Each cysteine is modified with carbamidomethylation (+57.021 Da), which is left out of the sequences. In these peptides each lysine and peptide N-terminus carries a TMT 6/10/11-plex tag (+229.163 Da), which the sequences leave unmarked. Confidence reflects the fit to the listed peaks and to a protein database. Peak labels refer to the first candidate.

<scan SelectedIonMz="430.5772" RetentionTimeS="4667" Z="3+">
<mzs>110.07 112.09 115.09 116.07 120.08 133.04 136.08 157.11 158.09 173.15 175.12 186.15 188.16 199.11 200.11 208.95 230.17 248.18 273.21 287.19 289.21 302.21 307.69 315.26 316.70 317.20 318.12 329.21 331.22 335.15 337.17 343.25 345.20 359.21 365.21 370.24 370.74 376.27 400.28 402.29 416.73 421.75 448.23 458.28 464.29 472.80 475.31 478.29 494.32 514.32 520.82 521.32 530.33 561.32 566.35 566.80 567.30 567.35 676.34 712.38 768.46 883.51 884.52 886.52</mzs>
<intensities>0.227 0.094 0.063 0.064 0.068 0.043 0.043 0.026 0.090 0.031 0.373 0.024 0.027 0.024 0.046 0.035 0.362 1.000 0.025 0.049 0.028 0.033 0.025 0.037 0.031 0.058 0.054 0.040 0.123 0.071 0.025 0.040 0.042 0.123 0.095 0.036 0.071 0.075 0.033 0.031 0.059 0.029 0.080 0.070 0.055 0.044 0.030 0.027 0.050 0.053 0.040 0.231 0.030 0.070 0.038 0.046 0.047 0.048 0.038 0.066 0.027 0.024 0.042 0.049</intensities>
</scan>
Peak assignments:
112.09: Imm-R-NH3
133.04: Imm-C(cam)
157.11: y(1)-H2O
158.09: y(1)-NH3
175.12: y(1)
230.17: whole tag
307.69: b(3)++
315.26: a(1)
318.12: y(2)-NH3
335.15: y(2)
343.25: b(1)
365.21: b(4)++
416.73: y(6)++
421.75: b(5)++
448.23: y(3)
458.28: b(2)
478.29: b(6)++
561.32: y(4)
676.34: y(5)
712.38: b(4)-NH3
Proposed peptide: IDRDLLCR (prob. 99%)
PTMs: only the fixed ones
Bonds covered: 7 of 7
From protein: Protocadherin-19 (Pcdh19, Q80TF3)
Protein positions: 87-94
Organism: Mus musculus
Observed mass: 1288.710 Da

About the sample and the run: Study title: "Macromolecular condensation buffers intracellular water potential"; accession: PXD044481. Source organism: Mus musculus. The sample: material: primary lung fibroblasts; tmt channels: control, hypoosmotic, hyperosmotic, low temperature, high temperature (duplicates) mixed in one run. The protease used was trypsin. Instrument used: Q Exactive. Fragmentation used: HCD.